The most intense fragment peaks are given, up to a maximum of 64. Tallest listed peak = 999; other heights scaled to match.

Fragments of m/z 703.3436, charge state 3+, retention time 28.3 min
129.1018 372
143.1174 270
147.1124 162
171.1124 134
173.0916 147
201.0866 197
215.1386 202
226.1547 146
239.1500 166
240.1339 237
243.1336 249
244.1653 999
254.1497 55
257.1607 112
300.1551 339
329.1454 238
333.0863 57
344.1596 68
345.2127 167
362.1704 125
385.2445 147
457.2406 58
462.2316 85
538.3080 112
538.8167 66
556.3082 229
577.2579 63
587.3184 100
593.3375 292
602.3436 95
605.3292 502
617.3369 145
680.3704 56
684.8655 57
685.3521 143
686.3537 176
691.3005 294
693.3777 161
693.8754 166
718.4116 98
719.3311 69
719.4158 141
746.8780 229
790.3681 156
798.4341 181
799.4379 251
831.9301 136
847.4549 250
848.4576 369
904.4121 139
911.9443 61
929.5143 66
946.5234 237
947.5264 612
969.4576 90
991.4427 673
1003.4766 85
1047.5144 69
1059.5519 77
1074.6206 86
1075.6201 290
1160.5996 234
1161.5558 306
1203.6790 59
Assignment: GLDC(cam)GISGN(deam)SGKDEEKLTVK
ID confidence: 85%
Mods: carbamidomethylation on C4 and deamidation on N9
Monoisotopic mass: 2107.0103 Da
Precursor mass error: -0.6 ppm
Explained intensity: 13%
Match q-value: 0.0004
Measured neutral mass: 2107.009 Da
Order not shown by the fragments: G1-L2, G5-I6, S7-N9, S10-V19
Peak labels: y1 = 147.11; y11 2+ = 617.34; y14 2+ = 746.88; y16 2+ = 831.93; y17 2+ = 911.94; y18 2+ = 969.46; b2 = 171.11; y1-H2O = 129.10; a2 = 143.12

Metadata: The material is from Prevotella intermedia ATCC 25611 = DSM 20706. Recorded for this sample: strain: ATCC 25611; medium: brain-heart infusion and tryptic soy broth with hemin, vitamin K and cysteine; time: 24 h growth. Digested with trypsin. Recorded on Orbitrap Fusion Lumos.